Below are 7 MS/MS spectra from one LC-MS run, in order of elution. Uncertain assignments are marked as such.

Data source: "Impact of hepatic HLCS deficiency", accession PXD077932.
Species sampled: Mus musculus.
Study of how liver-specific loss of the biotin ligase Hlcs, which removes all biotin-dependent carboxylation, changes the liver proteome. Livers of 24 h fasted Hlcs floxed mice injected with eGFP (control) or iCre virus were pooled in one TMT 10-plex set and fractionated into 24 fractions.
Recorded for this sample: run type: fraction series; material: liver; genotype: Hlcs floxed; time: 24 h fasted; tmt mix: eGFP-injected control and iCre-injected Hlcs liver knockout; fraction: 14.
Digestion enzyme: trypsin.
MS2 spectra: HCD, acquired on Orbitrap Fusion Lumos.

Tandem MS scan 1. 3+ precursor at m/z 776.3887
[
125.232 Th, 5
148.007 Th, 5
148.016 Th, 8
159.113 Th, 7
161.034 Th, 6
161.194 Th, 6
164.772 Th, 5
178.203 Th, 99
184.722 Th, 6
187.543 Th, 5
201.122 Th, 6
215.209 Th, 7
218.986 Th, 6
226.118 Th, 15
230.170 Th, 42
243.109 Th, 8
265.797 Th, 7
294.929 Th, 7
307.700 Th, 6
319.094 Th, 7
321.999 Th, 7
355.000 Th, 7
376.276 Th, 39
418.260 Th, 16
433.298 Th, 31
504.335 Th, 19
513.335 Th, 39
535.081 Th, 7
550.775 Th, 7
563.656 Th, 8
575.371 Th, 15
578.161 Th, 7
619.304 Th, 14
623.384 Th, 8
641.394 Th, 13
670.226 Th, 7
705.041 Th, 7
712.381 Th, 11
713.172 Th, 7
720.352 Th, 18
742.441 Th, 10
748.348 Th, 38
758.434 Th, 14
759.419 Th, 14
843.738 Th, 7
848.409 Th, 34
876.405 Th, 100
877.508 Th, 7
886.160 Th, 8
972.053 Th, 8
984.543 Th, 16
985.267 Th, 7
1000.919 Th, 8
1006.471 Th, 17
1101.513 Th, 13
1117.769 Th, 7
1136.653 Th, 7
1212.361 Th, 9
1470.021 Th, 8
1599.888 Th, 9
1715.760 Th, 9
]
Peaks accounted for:
m/z 376.276: y1
m/z 513.335: y2
m/z 641.394: y3
m/z 742.441: y4
m/z 984.543: y6
m/z 619.304: b3
m/z 748.348: b4
m/z 876.405: b5
m/z 1101.513: b7
m/z 623.384: y3-H2O
m/z 720.352: a4
m/z 848.409: a5
m/z 230.170: cleaved tag
Candidate peptides:
- (+229.16)-GNW(+31.99)EQPQNQNQTQHK(+229.16) [fairly confident, 85%]
Modifications: a TMT 6/10/11-plex tag on the N-terminus, dioxidation on W3 and a TMT 6/10/11-plex tag on K15
Formula: C92[13C]8H153N29[15N]2O33
Measured neutral mass: 2326.144 Da

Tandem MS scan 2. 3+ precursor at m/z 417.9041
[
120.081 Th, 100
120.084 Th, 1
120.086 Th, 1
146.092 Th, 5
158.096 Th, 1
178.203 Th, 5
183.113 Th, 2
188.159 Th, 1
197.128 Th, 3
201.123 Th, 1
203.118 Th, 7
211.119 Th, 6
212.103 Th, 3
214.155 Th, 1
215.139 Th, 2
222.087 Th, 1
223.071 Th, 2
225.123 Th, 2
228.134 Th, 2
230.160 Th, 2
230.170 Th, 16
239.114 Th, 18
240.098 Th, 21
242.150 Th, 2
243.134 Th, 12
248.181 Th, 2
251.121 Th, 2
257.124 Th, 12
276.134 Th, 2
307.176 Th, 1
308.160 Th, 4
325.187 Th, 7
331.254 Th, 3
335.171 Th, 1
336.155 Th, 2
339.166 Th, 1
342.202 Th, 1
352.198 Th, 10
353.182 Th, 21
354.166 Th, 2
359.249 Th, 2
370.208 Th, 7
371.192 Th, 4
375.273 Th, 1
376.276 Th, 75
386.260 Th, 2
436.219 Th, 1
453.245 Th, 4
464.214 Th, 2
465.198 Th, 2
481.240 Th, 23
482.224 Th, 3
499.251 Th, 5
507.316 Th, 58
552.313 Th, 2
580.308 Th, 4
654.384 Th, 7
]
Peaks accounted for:
m/z 376.276: y1
m/z 507.316: y2
m/z 654.384: y3
m/z 257.124: b2
m/z 370.208: b3
m/z 499.251: b4
m/z 359.249: y1-NH3
m/z 239.114: b2-H2O
m/z 240.098: b2-NH3
m/z 352.198: b3-H2O
m/z 353.182: b3-NH3
m/z 481.240: b4-H2O
m/z 482.224: b4-NH3
m/z 580.308: b5-H2O
m/z 214.155: internal QL-CO
m/z 215.139: internal LE-CO
m/z 225.123: internal LE-H2O
m/z 242.150: internal QL
m/z 243.134: internal LE
m/z 342.202: internal LEV
m/z 371.192: internal QLE
m/z 120.081: imm. F
m/z 230.170: cleaved tag
Candidate peptides:
- QQLEVFMK(+229.16) [confident, 99%]
Modifications: a TMT 6/10/11-plex tag on K8
Formula: C54[13C]4H95N12[15N]O15S
Measured neutral mass: 1250.690 Da

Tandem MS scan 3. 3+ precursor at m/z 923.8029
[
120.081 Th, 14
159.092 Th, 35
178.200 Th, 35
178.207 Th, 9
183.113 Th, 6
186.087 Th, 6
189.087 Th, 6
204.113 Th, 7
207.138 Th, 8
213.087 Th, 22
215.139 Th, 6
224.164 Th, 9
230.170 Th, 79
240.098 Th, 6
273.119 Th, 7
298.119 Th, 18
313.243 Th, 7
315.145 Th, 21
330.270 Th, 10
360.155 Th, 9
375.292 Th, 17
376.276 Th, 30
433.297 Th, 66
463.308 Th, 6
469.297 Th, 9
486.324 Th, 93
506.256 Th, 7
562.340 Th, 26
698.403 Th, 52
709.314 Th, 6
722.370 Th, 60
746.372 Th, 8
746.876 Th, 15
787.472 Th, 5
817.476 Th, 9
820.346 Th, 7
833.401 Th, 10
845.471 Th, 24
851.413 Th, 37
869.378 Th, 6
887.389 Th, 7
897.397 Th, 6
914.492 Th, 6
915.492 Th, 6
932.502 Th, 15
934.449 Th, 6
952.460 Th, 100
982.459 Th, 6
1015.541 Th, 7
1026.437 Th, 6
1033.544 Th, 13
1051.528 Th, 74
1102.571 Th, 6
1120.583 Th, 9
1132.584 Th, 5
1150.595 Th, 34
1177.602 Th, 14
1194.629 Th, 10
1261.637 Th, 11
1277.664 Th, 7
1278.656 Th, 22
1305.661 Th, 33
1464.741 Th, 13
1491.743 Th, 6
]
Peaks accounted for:
m/z 376.276: y1
m/z 433.297: y2
m/z 562.340: y3
m/z 722.370: y4
m/z 851.413: y5
m/z 952.460: y6
m/z 1051.528: y7
m/z 1150.595: y8
m/z 1278.656: y9
m/z 1464.741: y10
m/z 486.324: b2
m/z 698.403: b4
m/z 845.471: b5
m/z 932.502: b6
m/z 1033.544: b7
m/z 1120.583: b8
m/z 1177.602: b9
m/z 1305.661: b10
m/z 1491.743: b11
m/z 746.372: b11++
m/z 833.401: y5-H2O
m/z 934.449: y6-H2O
m/z 1132.584: y8-H2O
m/z 1261.637: y9-NH3
m/z 469.297: b2-NH3
m/z 914.492: b6-H2O
m/z 1015.541: b7-H2O
m/z 1102.571: b8-H2O
m/z 330.270: a1
m/z 817.476: a5
m/z 1277.664: a10
m/z 186.087: internal GQ
m/z 189.087: internal ST
m/z 213.087: internal PD
m/z 273.119: internal SGQ
m/z 315.145: internal QW
m/z 360.155: internal PDF
m/z 120.081: imm. F
m/z 159.092: imm. W
m/z 230.170: cleaved tag
m/z 746.876: b11++ 13C
m/z 915.492: b6-H2O 13C
Candidate peptides:
- K(+229.16)QPDFSTSGQWQVVTEC(+57.02)EGK(+229.16) [confident, 99%]
Modifications: a TMT 6/10/11-plex tag on K1, carbamidomethylation on C17 and a TMT 6/10/11-plex tag on K20
Formula: C115[13C]8H191N29[15N]2O39S
Species: Mus musculus
Measured neutral mass: 2768.387 Da

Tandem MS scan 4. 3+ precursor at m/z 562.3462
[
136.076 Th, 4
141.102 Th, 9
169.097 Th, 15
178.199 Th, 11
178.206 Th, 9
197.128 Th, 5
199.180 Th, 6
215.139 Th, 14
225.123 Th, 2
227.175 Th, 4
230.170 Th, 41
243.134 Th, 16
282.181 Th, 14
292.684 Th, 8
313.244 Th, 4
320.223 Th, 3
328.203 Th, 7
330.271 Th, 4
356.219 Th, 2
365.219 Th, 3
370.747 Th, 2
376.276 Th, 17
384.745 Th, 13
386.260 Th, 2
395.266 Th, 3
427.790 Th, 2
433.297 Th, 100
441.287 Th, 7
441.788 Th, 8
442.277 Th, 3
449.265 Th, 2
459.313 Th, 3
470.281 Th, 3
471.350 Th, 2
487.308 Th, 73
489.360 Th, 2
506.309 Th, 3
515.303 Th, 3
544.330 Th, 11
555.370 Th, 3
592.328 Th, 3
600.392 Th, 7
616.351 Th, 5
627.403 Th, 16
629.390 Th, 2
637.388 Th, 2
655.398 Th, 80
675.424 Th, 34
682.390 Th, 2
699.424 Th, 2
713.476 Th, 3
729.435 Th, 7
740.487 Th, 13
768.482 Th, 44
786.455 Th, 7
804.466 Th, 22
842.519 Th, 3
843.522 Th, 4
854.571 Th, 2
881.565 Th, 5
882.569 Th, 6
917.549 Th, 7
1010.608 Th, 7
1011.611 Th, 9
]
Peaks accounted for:
m/z 376.276: y1
m/z 433.297: y2
m/z 675.424: y4
m/z 804.466: y5
m/z 917.549: y6
m/z 487.308: b2
m/z 292.684: b3++
m/z 655.398: b4
m/z 328.203: b4++
m/z 768.482: b5
m/z 384.745: b5++
m/z 881.565: b6
m/z 441.287: b6++
m/z 1010.608: b7
m/z 544.330: y3-H2O
m/z 786.455: y5-H2O
m/z 470.281: b2-NH3
m/z 637.388: b4-H2O
m/z 330.271: a1
m/z 459.313: a2
m/z 627.403: a4
m/z 740.487: a5
m/z 141.102: internal PA-CO
m/z 169.097: internal PA
m/z 199.180: internal LL-CO
m/z 215.139: internal LE-CO
m/z 225.123: internal LE-H2O
m/z 227.175: internal LL
m/z 243.134: internal LE
m/z 282.181: internal PAL
m/z 356.219: internal LLE
m/z 395.266: internal PALL
m/z 230.170: cleaved tag
m/z 441.788: b6++ 13C
m/z 882.569: b6 13C
Candidate peptides:
- K(+229.16)EPALLELEGK(+229.16) [fairly confident, 90%]
- (+229.16)-KEPALLELEGK(+229.16) [doubtful, 5%]
Modifications: a TMT 6/10/11-plex tag on K1 and a TMT 6/10/11-plex tag on K11
Formula: C71[13C]8H135N15[15N]2O22
Species: Mus musculus
Measured neutral mass: 1684.017 Da

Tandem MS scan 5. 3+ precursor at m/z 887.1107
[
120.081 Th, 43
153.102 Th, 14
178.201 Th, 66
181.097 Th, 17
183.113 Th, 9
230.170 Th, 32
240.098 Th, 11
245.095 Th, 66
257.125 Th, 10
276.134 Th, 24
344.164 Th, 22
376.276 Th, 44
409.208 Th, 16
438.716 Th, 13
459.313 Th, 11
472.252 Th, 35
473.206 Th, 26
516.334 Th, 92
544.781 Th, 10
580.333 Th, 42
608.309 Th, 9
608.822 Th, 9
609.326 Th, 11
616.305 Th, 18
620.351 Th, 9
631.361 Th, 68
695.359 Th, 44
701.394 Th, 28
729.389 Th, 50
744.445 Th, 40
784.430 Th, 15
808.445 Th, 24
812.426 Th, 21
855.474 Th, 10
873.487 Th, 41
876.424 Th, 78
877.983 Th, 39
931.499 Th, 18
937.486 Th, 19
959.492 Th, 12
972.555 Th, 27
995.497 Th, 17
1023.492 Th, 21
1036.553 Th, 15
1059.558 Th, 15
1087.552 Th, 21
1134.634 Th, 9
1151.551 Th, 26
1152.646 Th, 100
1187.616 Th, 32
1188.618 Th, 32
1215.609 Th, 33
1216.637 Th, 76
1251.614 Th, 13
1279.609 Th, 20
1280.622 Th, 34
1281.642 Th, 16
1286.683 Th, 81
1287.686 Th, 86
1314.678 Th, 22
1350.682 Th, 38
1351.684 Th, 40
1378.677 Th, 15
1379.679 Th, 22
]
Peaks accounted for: -
Candidate peptides: none found
Measured neutral mass: 2658.310 Da

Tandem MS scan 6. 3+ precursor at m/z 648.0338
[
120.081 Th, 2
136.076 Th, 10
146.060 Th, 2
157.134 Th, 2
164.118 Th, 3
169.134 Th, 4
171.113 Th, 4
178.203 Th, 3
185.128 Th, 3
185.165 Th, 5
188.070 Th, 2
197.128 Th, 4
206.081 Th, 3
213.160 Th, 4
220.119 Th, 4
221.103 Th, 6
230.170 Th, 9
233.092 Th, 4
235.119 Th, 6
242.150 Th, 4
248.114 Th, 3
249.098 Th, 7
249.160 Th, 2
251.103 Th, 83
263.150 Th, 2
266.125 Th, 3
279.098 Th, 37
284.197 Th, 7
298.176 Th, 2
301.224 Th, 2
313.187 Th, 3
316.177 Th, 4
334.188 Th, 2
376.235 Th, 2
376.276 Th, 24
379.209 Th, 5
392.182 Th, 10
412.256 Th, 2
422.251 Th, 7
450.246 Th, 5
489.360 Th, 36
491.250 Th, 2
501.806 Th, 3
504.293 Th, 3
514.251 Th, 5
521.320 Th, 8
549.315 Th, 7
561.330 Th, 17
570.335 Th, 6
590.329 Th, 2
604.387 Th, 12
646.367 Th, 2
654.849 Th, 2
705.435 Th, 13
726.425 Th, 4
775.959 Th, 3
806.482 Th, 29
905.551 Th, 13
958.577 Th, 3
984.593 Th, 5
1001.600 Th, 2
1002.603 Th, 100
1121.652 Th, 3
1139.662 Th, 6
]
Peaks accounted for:
m/z 376.276: y1
m/z 489.360: y2
m/z 604.387: y3
m/z 705.435: y4
m/z 806.482: y5
m/z 905.551: y6
m/z 1002.603: y7
m/z 501.806: y7++
m/z 1139.662: y8
m/z 570.335: y8++
m/z 726.425: y11++
m/z 775.959: y12++
m/z 279.098: b2
m/z 392.182: b3
m/z 491.250: b4
m/z 984.593: y7-H2O
m/z 1121.652: y8-H2O
m/z 561.330: y8-H2O++
m/z 251.103: a2
m/z 157.134: internal AL-CO
m/z 169.134: internal PV-CO
m/z 171.113: internal VA
m/z 185.128: internal AL
m/z 185.165: internal IV-CO
m/z 197.128: internal PV
m/z 213.160: internal IV
m/z 235.119: internal HP
m/z 242.150: internal LQ
m/z 266.125: internal QH
m/z 284.197: internal IVA
m/z 298.176: internal PVT
m/z 313.187: internal ALQ
m/z 334.188: internal HPV
m/z 379.209: internal LQH
m/z 412.256: internal VALQ
m/z 450.246: internal ALQH
m/z 514.251: internal PVTTD
m/z 136.076: imm. Y
m/z 230.170: cleaved tag
Candidate peptides:
- DYIVALQHPVTTDIK(+229.16) [confident, 99%]
Modifications: a TMT 6/10/11-plex tag on K15
Formula: C86[13C]4H145N20[15N]O26
Species: Mus musculus
Measured neutral mass: 1941.080 Da

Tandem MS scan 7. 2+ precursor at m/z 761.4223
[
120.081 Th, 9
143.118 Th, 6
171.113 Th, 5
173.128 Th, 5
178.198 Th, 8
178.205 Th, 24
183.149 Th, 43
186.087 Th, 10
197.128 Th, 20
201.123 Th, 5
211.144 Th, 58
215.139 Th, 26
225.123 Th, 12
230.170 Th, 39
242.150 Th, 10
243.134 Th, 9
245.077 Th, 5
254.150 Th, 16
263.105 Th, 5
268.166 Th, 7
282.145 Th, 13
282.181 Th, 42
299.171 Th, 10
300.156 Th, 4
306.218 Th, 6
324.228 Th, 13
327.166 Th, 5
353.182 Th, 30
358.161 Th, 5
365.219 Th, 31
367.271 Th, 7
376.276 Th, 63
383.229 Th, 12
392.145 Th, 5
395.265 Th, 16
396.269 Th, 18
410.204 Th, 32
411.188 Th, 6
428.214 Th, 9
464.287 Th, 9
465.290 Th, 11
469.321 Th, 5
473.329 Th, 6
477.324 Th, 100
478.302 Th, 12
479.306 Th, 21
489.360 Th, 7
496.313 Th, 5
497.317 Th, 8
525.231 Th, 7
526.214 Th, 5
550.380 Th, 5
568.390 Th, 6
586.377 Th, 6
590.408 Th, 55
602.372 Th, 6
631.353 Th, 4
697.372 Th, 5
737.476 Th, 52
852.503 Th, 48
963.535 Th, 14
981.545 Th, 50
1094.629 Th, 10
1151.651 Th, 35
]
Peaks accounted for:
m/z 376.276: y1
m/z 477.324: y2
m/z 590.408: y3
m/z 737.476: y4
m/z 852.503: y5
m/z 981.545: y6
m/z 1094.629: y7
m/z 1151.651: y8
m/z 243.134: b2
m/z 428.214: b4
m/z 963.535: y6-H2O
m/z 631.353: y9-H2O++
m/z 225.123: b2-H2O
m/z 353.182: b3-H2O
m/z 410.204: b4-H2O
m/z 411.188: b4-NH3
m/z 215.139: a2
m/z 143.118: internal GL-CO
m/z 171.113: internal GL
m/z 186.087: internal QG
m/z 242.150: internal LQ
m/z 245.077: internal ED
m/z 263.105: internal DF
m/z 282.145: internal GLE-H2O
m/z 299.171: internal LQG
m/z 300.156: internal GLE
m/z 358.161: internal LED
m/z 392.145: internal EDF
m/z 120.081: imm. F
m/z 230.170: cleaved tag
Candidate peptides:
- ELQGLEDFITK(+229.16) [confident, 99%]
Modifications: a TMT 6/10/11-plex tag on K11
Formula: C66[13C]4H113N14[15N]O22
Measured neutral mass: 1520.830 Da